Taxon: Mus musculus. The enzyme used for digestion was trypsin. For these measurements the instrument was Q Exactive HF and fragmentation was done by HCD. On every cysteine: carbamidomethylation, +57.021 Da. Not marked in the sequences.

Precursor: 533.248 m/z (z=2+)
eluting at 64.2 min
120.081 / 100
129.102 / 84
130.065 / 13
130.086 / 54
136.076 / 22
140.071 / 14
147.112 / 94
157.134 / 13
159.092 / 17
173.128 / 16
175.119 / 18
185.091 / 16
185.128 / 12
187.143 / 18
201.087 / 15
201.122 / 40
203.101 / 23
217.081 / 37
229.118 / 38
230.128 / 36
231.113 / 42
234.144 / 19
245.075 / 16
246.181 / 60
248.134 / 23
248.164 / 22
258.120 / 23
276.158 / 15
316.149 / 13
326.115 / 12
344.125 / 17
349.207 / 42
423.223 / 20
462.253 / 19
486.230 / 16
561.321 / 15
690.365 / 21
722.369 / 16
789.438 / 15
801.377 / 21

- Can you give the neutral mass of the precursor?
  1064.481 Da, obtained as 2 × (m/z − 1.00728).

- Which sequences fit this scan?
  [Gln->pyro-Glu]-QTMAEVFEK
Reliability: 99%

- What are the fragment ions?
  120.081	imm F
147.112	y1
129.102	y1-H2O
130.086	y1-NH3
423.223	y3
344.125	b3
722.369	y6
185.091	a2
276.158	y2
326.115	b3-H2O